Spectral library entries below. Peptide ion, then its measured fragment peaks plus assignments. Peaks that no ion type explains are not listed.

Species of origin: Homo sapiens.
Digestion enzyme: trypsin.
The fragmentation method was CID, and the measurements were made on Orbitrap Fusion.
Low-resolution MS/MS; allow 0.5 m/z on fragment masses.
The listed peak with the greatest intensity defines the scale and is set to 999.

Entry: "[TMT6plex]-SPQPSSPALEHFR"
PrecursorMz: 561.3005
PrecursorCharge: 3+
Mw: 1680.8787
mz: [322.24, 386.63, 398.43, 435.40, 459.30, 478.94, 542.33, 588.26, 589.45, 701.35, 708.40, 726.37, 813.33, 814.42, 869.27, 870.34]
int: [70, 47, 163, 999, 121, 255, 939, 176, 86, 188, 53, 144, 355, 75, 529, 134]
assignment: ["y2", "y6++", "b6-H2O++", "y7++", "y3", "y8++", "b3", "y4", "y4 isotope", "y5", "b5-H2O", "b5", "b6", "b6 isotope", "y7", "y7 isotope"]
Match probability: 0.99